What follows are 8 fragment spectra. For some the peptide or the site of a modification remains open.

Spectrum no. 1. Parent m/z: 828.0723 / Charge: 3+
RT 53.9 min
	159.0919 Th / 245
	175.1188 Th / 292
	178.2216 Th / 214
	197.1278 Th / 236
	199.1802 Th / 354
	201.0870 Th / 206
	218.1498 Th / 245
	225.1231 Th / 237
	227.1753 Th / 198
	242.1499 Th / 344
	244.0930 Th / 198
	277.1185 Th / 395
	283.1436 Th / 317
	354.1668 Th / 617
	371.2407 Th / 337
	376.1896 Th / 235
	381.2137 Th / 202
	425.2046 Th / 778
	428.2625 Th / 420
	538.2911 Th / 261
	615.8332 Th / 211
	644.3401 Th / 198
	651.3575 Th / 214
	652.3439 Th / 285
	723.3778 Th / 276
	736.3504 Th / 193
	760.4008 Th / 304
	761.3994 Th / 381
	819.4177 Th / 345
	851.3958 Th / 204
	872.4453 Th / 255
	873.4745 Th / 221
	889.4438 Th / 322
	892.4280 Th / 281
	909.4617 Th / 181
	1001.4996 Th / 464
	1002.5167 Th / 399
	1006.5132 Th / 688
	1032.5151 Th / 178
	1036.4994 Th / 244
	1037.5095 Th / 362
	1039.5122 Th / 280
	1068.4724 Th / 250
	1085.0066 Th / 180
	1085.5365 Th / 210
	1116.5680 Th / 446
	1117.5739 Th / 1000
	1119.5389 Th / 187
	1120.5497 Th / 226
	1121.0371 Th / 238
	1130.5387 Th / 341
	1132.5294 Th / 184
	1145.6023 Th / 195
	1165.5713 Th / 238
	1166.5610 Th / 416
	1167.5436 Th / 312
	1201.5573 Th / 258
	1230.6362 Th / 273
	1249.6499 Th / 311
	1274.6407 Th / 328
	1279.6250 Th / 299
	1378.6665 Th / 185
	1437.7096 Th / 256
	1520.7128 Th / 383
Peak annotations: no ion series assigned
Peptide: unassigned

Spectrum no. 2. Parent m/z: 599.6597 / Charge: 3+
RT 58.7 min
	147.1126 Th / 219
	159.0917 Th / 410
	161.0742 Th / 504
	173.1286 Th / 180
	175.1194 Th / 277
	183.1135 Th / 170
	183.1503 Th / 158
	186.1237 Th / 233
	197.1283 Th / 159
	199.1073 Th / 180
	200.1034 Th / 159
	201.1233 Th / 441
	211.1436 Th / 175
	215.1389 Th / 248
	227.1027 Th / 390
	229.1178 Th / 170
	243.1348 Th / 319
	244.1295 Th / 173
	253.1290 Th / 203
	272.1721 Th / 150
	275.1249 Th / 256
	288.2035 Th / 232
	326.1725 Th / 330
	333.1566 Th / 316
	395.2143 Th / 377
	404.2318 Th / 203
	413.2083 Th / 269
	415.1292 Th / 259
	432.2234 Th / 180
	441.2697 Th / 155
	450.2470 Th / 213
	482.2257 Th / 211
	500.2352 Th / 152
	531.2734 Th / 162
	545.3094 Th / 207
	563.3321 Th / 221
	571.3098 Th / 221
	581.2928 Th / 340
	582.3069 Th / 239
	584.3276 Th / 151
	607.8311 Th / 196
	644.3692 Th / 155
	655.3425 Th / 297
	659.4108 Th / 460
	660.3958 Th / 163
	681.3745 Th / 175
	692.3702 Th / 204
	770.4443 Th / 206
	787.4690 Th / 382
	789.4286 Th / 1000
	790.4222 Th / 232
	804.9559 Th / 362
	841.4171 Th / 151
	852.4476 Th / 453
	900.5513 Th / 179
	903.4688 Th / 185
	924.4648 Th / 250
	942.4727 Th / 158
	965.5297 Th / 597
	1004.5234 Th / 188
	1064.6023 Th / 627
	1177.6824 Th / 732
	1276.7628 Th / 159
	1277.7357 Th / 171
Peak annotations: {"y1": 147.1126, "a2": 161.0742, "internal GGAF": 333.1566, "y14(2+)": 804.9559, "y6": 852.4476, "y7": 965.5297, "y8": 1064.6023, "y9": 1177.6824, "y10": 1276.7628}
Peptide: GMGGAFVLVLYD[Carbamidomethyl]EIKK
Estimated probability: 10%
Alternatives: GMGGAFVLVLYD[Carbamidomethyl]ELKK (confidence 10%); GMGGAFVLVLYDE[Carbamidomethyl]IKK (confidence 10%)

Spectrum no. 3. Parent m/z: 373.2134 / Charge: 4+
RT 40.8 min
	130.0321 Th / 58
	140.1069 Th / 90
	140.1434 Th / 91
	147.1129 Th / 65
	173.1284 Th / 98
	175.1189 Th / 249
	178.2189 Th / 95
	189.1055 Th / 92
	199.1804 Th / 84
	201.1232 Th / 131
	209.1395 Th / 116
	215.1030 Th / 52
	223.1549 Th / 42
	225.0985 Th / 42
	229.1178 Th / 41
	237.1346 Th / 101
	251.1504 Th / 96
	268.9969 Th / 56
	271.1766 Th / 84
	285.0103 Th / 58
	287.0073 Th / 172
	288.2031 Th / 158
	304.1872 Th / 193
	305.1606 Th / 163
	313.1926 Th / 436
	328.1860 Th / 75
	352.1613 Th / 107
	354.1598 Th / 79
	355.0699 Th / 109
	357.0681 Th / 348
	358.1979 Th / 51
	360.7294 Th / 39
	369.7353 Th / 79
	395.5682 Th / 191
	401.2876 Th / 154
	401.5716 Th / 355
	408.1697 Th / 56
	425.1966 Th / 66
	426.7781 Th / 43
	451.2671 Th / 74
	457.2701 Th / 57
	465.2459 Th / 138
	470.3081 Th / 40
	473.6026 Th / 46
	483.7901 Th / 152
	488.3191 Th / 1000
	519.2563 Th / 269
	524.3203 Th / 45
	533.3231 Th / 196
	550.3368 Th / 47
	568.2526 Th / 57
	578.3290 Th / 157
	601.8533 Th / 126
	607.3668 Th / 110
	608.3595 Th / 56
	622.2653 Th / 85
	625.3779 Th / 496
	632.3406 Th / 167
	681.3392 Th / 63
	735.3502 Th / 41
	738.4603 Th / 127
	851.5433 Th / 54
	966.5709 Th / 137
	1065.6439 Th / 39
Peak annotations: {"internal SI-CO": 173.1284, "y1": 175.1189, "internal SI": 201.1232, "internal HV-CO": 209.1395, "internal VD": 215.1030, "internal LH-CO": 223.1549, "internal HS": 225.0985, "internal DL": 229.1178, "internal HV": 237.1346, "internal LH": 251.1504, "y2-NH3": 271.1766, "y2": 288.2031, "y5-H2O(2+)": 304.1872, "y5(2+)": 313.1926, "internal VDL": 328.1860, "internal HVD": 352.1613, "y6-H2O(2+)": 360.7294, "y6(2+)": 369.7353, "y3": 401.2876, "y10(3+)": 401.5716, "b3": 425.1966, "internal LLHS": 451.2671, "internal LHVD": 465.2459, "y4-H2O": 470.3081, "y8(2+)": 483.7901, "y4": 488.3191, "y9-H2O(2+)": 524.3203, "y9(2+)": 533.3231, "y10(2+)": 601.8533, "y5-H2O": 607.3668, "y5": 625.3779, "y6": 738.4603, "y7": 851.5433, "y8": 966.5709, "y9": 1065.6439}
Peptide: C[Propionamide]LHVDLLHSILR
Estimated probability: 75%

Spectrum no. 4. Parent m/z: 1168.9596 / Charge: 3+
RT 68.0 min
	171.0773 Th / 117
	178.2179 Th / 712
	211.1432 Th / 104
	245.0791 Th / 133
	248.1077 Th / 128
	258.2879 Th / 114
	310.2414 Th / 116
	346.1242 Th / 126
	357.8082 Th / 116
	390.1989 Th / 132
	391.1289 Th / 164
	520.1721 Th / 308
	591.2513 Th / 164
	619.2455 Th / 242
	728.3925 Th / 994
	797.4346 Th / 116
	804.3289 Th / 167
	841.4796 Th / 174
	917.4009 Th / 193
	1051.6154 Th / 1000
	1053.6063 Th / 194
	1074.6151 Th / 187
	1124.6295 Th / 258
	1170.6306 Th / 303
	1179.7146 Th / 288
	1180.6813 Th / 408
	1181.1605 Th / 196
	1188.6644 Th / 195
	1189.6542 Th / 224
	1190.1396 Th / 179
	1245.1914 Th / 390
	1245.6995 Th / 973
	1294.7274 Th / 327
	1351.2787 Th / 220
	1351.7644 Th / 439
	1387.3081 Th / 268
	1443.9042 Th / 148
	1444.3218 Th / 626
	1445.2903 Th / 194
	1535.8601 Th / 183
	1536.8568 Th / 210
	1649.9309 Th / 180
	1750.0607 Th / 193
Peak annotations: no ion series assigned
Peptide: unidentified

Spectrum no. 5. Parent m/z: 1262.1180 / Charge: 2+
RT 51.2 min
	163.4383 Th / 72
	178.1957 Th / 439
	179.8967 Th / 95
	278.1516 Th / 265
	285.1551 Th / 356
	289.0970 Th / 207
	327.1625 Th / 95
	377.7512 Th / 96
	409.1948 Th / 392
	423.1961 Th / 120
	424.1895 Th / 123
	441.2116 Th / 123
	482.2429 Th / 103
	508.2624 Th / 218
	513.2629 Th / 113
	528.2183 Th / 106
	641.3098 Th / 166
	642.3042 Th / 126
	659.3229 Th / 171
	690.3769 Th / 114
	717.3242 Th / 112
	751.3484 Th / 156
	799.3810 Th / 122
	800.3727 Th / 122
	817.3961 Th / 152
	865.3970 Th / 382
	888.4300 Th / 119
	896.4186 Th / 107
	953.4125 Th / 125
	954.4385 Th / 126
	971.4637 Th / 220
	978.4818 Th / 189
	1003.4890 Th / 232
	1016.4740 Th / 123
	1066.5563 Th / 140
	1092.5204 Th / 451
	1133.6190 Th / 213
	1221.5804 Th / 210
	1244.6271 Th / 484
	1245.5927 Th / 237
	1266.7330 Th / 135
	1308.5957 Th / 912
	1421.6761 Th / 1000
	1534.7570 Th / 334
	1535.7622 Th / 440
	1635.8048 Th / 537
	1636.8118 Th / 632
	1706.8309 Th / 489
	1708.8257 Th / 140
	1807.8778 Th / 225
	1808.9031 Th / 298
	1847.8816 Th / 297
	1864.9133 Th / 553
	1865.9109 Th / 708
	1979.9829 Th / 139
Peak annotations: {"y2": 278.1516, "b3": 285.1551, "internal NC[Propionamide]": 289.0970, "y3": 409.1948, "y4": 508.2624, "b5-H2O": 528.2183, "b6-H2O": 641.3098, "b6-NH3": 642.3042, "b6": 659.3229, "y6": 751.3484, "b8-H2O": 799.3810, "b8-NH3": 800.3727, "b8": 817.3961, "y7": 865.3970, "b9": 888.4300, "b10-H2O": 971.4637, "y8": 978.4818, "y9": 1092.5204, "y10": 1221.5804, "y11": 1308.5957, "y12": 1421.6761, "y13": 1534.7570, "y13 M+1": 1535.7622, "y14": 1635.8048, "y14 M+1": 1636.8118, "y15": 1706.8309, "y16": 1807.8778, "y17-NH3": 1847.8816, "y17": 1864.9133, "y17 M+1": 1865.9109}
Peptide: VANC[Propionamide]SLGTATIISENLNNEVMMK
Estimated probability: 75%

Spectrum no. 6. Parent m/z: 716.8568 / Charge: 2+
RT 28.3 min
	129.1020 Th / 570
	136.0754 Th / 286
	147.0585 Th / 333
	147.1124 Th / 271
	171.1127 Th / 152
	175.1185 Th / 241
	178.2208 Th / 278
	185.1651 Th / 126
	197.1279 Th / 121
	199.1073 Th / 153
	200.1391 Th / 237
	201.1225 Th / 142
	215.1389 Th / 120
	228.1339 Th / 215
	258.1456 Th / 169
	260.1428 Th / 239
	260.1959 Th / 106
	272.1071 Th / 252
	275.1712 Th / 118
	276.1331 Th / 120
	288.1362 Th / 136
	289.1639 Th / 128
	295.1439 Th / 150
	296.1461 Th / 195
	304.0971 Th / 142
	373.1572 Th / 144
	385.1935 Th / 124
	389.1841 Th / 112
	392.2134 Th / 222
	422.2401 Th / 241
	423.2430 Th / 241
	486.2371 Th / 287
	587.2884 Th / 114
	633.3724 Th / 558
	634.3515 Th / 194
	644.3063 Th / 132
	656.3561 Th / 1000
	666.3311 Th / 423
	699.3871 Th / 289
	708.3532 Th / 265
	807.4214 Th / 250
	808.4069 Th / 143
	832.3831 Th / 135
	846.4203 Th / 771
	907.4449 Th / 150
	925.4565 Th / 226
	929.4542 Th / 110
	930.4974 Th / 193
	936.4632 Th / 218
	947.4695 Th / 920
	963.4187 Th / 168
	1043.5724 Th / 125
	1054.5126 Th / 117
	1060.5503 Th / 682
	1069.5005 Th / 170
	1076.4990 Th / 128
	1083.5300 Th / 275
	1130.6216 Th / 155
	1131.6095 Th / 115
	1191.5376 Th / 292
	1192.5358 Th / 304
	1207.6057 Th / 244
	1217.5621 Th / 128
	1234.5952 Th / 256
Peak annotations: no ion series assigned
Peptide: unassigned

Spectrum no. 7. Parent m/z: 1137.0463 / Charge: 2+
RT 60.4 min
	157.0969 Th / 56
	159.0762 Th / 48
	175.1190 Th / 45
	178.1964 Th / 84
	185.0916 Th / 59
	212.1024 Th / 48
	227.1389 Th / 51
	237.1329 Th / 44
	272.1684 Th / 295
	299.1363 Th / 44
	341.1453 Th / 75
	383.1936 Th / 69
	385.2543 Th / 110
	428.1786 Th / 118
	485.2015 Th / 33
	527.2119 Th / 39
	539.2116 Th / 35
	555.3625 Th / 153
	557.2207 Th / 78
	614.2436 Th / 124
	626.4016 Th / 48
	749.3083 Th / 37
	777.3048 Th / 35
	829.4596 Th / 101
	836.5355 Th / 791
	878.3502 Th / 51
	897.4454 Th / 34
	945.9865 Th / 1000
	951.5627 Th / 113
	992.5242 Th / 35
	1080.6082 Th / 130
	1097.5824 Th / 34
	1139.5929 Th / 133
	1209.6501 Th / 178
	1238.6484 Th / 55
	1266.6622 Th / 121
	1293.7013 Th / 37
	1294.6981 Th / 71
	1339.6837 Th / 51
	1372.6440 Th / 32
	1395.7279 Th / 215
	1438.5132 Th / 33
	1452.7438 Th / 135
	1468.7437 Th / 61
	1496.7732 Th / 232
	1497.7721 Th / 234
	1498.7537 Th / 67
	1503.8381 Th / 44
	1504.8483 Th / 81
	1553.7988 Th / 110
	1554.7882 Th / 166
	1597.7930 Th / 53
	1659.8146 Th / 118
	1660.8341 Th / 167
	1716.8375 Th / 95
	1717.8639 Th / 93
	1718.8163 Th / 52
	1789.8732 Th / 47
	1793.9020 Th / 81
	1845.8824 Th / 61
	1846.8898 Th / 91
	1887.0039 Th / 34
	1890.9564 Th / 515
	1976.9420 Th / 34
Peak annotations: {"a2": 157.0969, "y1": 175.1190, "b2": 185.0916, "y2": 272.1684, "b3": 299.1363, "internal PNE": 341.1453, "y3": 385.2543, "b4": 428.1786, "internal PNEE[Carbamidomethyl]": 527.2119, "y5": 555.3625, "b5": 614.2436, "y6": 626.4016, "a6": 749.3083, "b6": 777.3048, "y8": 836.5355, "b7": 878.3502, "y9": 951.5627, "y10": 1080.6082, "y11": 1209.6501, "y12": 1395.7279, "y13": 1496.7732, "y13 M+1": 1497.7721, "y14": 1659.8146, "y15": 1845.8824, "y15 M+1": 1846.8898}
Peptide: SPNEE[Carbamidomethyl]YTWEEDPLAGIIPR
Estimated probability: 55%

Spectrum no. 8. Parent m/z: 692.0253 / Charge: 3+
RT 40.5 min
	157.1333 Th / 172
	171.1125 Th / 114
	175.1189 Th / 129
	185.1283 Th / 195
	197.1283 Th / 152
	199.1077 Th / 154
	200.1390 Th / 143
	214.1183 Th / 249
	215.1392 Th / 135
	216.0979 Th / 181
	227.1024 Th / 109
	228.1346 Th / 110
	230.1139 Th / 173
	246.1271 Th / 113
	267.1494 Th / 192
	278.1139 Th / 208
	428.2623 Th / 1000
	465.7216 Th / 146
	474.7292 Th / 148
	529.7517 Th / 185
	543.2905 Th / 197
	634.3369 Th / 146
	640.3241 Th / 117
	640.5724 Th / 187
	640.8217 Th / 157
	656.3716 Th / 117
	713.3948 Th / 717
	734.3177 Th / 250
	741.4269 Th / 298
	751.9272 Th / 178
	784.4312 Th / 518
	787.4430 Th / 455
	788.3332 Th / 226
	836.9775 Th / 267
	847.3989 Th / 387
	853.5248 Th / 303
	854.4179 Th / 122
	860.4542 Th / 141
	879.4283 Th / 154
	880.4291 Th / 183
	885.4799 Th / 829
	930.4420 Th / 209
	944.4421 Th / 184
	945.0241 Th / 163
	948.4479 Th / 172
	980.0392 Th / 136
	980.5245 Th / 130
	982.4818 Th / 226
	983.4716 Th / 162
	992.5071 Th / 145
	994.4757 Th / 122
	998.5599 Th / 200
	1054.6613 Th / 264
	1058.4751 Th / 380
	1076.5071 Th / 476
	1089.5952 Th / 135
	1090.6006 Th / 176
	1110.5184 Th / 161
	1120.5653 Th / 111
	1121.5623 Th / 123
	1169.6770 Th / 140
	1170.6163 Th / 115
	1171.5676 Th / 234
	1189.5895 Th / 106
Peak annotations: no ion series assigned
Peptide: none found

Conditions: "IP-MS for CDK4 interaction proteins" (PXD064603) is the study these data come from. Sample source (organism): Homo sapiens. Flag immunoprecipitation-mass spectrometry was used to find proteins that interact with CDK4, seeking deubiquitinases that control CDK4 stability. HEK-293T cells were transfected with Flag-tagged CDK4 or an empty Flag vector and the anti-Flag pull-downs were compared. Conditions of this sample: strain: HEK-293T; material: cells; genotype: Flag empty vector; treatment: anti-Flag immunoprecipitation; time: 48 h after transfection; extract: Flag M2-agarose pull-down, SDS-PAGE. Digested with trypsin. Which instrument and fragmentation? Orbitrap Fusion Lumos and HCD.